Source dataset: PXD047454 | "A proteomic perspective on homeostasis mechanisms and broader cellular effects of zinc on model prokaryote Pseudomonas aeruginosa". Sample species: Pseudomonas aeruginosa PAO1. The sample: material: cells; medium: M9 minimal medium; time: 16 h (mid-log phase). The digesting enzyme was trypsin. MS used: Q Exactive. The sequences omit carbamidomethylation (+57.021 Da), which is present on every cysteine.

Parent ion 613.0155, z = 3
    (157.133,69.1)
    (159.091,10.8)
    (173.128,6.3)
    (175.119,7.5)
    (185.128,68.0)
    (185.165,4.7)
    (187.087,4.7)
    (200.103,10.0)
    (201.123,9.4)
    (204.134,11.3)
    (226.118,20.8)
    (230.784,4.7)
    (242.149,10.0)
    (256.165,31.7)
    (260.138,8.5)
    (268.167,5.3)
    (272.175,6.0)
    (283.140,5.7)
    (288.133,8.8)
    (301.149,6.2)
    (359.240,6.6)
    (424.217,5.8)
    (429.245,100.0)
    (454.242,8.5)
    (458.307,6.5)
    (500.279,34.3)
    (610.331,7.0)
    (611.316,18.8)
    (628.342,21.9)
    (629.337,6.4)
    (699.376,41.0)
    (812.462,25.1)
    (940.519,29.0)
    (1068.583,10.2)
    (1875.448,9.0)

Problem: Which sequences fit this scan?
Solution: {"ALALTWLQGALAQAPQGK": "99%"}

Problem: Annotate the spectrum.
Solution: 157.133 (a(2)), 159.091 (immonium W), 185.128 (b(2)), 200.103 (int. AQ), 204.134 (y(2)), 226.118 (int. PQ), 242.149 (int. LQ), 256.165 (b(3)), 260.138 (int. TW-CO), 283.140 (int. PQG), 288.133 (int. TW), 429.245 (y(4)), 500.279 (y(5)), 611.316 (y(6)-NH3), 628.342 (y(6)), 699.376 (y(7)), 812.462 (y(8)), 940.519 (y(10)), 1068.583 (y(11))

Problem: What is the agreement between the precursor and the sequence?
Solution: The theoretical m/z is 613.0159, which gives an error of -0.6 ppm.

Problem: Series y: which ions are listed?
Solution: y2, y4, y5, y6, y7, y8, y10 and y11.

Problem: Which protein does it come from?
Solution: Alpha-2-macroglobulin homolog (PA4489, Q9HVT2), residues 1290 to 1307.

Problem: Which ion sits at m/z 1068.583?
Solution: The m/z 1068.583 peak is y(11), meaning the last 11 residues (QGALAQAPQGK), charge 1+.